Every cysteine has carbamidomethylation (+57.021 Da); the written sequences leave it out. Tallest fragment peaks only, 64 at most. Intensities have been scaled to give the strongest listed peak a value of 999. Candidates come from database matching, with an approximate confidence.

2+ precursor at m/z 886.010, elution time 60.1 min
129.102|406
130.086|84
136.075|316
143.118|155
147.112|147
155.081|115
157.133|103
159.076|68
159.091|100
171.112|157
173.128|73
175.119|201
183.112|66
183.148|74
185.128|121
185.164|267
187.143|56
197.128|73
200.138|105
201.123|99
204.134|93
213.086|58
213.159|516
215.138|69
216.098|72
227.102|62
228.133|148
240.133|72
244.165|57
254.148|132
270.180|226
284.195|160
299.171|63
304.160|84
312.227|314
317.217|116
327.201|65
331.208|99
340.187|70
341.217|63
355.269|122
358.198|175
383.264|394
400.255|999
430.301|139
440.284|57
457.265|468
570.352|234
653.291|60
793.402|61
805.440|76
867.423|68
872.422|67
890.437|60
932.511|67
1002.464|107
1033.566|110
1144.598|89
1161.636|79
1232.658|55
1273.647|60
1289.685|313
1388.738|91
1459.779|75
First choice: LVVAVGAQTNTFGIPGVK
Confidence in the match: 99%
Next best: none close
Elemental formula: C81H135N21O23
Calculated mass: 1770.0040 Da
Intensity explained: 59%
Bonds covered: 11 of 17
Taxon: Phaeodactylum tricornutum
Neutral mass: 1770.005 Da
Identified fragments: 147.112 y1 | 400.255 y4 | 570.352 y6 | 932.511 y9 | 1033.566 y10 | 1161.636 y11 | 1232.658 y12 | 1289.685 y13 | 1388.738 y14 | 1459.779 y15 | 213.159 b2 | 312.227 b3 | 383.264 b4 | 129.102 y1-H2O | 130.086 y1-NH3 | 1144.598 y11-NH3 | 185.164 a2 | 355.269 a4 | 143.118 VA-CO internal | 155.081 PG internal | 171.112 VA internal | 216.098 TN internal | 228.133 AVG internal | 254.148 PGV internal | 270.180 VVA internal | 299.171 AVGA internal | 327.201 VAVG internal

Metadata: Derived from Phaeodactylum tricornutum. Experimental condition: material: cells. Proteins were digested with trypsin. Analysis was carried out on Q Exactive Plus.